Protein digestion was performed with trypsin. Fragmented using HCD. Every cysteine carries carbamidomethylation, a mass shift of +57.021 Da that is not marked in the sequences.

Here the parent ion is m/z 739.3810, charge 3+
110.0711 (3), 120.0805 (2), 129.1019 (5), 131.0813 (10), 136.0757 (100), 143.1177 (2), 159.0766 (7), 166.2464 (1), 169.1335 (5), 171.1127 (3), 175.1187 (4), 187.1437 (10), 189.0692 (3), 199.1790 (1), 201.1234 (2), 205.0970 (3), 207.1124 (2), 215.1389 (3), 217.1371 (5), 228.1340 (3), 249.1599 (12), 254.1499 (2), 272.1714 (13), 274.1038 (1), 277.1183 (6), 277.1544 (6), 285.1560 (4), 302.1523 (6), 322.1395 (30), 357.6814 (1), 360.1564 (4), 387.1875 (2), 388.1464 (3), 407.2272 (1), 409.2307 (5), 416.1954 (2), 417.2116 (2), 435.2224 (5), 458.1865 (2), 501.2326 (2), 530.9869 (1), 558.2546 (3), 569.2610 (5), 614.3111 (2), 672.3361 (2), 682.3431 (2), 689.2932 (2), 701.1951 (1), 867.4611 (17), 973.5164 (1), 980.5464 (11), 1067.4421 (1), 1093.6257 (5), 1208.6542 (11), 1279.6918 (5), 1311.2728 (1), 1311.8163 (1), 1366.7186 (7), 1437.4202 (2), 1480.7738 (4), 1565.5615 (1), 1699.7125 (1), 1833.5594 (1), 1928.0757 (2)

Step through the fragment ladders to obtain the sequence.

The precursor ion (m/z 739.3810, charge 3+) has a neutral mass of 2215.121 Da.

y ions in order from the C-terminus, measured from water plus a proton (19.018):
y1 175.1187: +156.1009 = R
y2 272.1714: +97.0527 = P
y3 409.2307: +137.0593 = H
y4 569.2610: +160.0303 = C(+57.02)
y5 682.3431: +113.0821 = L/I
y7 867.4611: +185.1180 = a gap that may be G + K (this step gives no order)
y8 980.5464: +113.0853 = L/I
y9 1093.6257: +113.0793 = L/I
y10 1208.6542: +115.0285 = D
y11 1279.6918: +71.0376 = A
y12 1366.7186: +87.0268 = S
y13 1480.7738: +114.0552 = N
Delta mass, final y ion to intact peptide (MH+): 735.35 = a stretch that the mass alone does not identify

Take a proton (1.007) as the start and read the b series from the N-terminus:
b2 159.0766: +158.0693 = a gap that may be A + S, or G + T (this step gives no order)
b3 322.1395: +163.0629 = Y
b4 435.2224: +113.0829 = L/I

Across the two ladders, b 435.2224 to the complement of y 1480.7738: 301.14 = a stretch that the mass alone does not identify

Sequence with mass gaps: [158.0693 Da]YL[301.14 Da]NSADLL[185.1180 Da]LCHPR. Each L may be isoleucine.

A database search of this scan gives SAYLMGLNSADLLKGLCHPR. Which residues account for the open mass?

158.0693: SA, 158.069 by calculation
301.14: MGL, 301.146 by calculation
185.1180: KG, 185.116 by calculation
The whole peptide comes to 2215.124 Da, against 2215.121 measured.

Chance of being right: 0.99
What each peak is: 136.0757 Y immonium; 322.1395 b3; 867.4611 y7; 272.1714 y2; 249.1599 internal YL-CO; 1208.6542 y10; 980.5464 y8; 131.0813 a2; 159.0766 b2; 1366.7186 y12; 277.1544 internal YL; 302.1523 internal LMG; 435.2224 b4; 569.2610 y4; 1093.6257 y9; 1279.6918 y11; 409.2307 y3; 1480.7738 y13; 175.1187 y1; 285.1560 internal GLN; 388.1464 internal NSAD; 189.0692 internal MG; 110.0711 H immonium; 228.1340 internal LN; 171.1127 internal GL; 682.3431 y5; 143.1177 internal GL-CO; 416.1954 internal MGLN; 417.2116 b4-H2O; 387.1875 internal SADL; 274.1038 internal SAD; 407.2272 a4